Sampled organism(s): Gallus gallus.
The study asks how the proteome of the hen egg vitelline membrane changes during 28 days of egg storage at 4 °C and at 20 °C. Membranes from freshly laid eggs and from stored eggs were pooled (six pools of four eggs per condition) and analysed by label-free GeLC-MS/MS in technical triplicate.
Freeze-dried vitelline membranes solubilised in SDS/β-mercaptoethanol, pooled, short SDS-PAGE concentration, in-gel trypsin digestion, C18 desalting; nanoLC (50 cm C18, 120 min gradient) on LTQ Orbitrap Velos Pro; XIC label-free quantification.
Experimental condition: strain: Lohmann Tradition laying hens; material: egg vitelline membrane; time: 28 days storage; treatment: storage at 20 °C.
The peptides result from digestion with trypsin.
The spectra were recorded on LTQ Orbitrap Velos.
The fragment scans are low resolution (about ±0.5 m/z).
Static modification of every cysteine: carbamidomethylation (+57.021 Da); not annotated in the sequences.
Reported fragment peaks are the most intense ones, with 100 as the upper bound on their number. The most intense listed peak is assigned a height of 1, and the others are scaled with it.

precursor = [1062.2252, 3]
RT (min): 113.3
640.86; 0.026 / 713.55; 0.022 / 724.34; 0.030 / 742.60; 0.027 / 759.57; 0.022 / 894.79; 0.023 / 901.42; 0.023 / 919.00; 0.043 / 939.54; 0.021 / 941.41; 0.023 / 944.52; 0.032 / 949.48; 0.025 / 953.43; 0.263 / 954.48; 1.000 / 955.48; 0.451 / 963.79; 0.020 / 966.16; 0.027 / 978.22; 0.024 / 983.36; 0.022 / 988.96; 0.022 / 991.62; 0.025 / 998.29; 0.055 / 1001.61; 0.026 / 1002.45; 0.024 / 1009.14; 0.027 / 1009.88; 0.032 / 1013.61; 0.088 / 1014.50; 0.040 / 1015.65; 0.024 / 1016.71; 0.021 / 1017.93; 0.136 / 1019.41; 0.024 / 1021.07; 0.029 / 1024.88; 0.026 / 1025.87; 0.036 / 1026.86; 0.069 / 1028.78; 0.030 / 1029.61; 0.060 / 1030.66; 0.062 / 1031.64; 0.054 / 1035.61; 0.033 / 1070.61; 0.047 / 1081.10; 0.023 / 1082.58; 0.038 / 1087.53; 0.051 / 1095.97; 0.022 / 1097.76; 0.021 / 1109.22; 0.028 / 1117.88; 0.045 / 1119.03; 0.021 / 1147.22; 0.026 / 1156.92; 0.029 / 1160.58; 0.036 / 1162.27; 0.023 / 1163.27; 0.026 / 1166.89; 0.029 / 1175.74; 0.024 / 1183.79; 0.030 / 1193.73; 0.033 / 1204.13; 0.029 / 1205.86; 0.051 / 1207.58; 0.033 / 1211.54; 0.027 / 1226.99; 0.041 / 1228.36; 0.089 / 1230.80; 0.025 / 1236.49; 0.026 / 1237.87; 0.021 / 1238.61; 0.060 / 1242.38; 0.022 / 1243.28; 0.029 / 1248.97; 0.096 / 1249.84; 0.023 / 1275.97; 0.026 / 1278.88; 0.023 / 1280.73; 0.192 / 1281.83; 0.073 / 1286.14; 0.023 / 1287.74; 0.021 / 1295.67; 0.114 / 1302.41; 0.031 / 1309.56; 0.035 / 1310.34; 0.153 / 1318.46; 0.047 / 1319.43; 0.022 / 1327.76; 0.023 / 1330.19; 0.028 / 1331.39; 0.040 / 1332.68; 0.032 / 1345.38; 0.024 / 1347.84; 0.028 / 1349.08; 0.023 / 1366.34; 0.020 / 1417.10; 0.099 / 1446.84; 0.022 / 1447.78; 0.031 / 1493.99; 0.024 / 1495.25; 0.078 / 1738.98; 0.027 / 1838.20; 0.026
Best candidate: VPGVTLYYQGLRVPFTLPLGPSSSSYETR
Match confidence: fairly confident, 90%
Modifications: none
Elemental formula: C147H226N36O43
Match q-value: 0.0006
Taxon: Gallus gallus
Order not shown by the fragments: V1-V4, T5-Y7, Y8-R12, P14-L17, P21-R29
Fragment assignments: 953.43 = b17^2, 1013.61 = y9, 1014.50 = y9+i, 1070.61 = y10, 1183.79 = y11, 1228.36 = y22^2, 1280.73 = y12, 1281.83 = y12+i, 1347.84 = b12, 1417.10 = y25^2, 1738.98 = y16